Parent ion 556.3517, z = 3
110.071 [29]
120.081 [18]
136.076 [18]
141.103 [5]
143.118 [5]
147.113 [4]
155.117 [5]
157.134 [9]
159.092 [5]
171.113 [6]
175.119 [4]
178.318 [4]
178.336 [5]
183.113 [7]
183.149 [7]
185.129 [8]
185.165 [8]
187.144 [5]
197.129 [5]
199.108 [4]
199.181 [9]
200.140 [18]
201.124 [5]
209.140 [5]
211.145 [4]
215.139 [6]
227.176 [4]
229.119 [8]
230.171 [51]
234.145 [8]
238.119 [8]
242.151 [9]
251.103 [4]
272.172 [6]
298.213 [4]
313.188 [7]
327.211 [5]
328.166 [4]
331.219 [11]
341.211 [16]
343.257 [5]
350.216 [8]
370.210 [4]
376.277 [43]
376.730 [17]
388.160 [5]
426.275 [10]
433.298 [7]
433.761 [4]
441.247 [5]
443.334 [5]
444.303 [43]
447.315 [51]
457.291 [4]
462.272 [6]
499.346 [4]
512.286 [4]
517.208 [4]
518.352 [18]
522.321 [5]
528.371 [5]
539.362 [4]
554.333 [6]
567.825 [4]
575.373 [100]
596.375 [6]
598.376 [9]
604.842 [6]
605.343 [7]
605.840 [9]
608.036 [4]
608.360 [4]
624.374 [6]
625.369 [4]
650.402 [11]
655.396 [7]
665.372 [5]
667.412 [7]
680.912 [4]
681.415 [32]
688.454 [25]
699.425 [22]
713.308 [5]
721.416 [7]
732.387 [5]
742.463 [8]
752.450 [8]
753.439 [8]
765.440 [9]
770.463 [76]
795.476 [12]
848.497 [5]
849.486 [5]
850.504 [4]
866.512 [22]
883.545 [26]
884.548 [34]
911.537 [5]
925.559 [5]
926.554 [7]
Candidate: LAIQLGAQALLGAAK[TMT6plex]
Conf.: 0.99
Other contenders: n/a
Modified residues: a TMT 6/10/11-plex tag on K15 | Theoretical neutral mass: 1666.0344 Da | Mass error: -0.7 ppm | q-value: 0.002 | Protein match: Pyrroline-5-carboxylate reductase 2 (PYCR2, Q96C36) | Organism: Homo sapiens
Assigned peaks:
157.134 a2
185.129 b2
230.171 tag ion
242.151 int. LGA
298.213 b3
313.188 int. AIQ
370.210 int. QLGA
376.277 y1
426.275 b4
447.315 y2
518.352 y3
539.362 b5
575.373 y4
596.375 b6
667.412 b7
688.454 y5
795.476 b8
848.497 b9-H2O
849.486 b9-NH3
866.512 b9

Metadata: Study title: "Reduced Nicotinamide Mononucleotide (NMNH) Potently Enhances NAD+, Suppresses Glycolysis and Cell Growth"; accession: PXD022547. The sample under study is from Homo sapiens. Enzyme: trypsin. Instrument used: Orbitrap Fusion Lumos. Fragmentation used: HCD.